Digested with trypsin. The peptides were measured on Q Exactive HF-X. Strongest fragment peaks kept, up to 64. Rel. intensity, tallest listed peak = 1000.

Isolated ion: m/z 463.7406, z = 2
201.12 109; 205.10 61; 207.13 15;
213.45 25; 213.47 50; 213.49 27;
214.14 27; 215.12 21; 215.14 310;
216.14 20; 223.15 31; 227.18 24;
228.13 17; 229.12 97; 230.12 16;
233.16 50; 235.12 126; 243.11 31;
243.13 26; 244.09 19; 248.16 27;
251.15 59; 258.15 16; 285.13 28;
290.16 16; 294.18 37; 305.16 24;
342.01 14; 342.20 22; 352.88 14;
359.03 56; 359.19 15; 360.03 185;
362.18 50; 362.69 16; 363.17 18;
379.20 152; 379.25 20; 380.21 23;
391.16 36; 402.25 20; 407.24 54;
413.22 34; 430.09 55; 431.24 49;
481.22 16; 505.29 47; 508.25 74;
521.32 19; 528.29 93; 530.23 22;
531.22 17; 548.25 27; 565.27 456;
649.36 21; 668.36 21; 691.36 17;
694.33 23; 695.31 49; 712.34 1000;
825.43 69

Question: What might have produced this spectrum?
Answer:
1) TLFGEGFR (very strong, 98%)

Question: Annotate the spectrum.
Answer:
215.14,b2
305.16,y2-17
362.18,y3-17
391.16,int. FGEG
413.22,y7^2
508.25,y4
548.25,y5-17
565.27,y5
694.33,y6-18
695.31,y6-17
712.34,y6
825.43,y7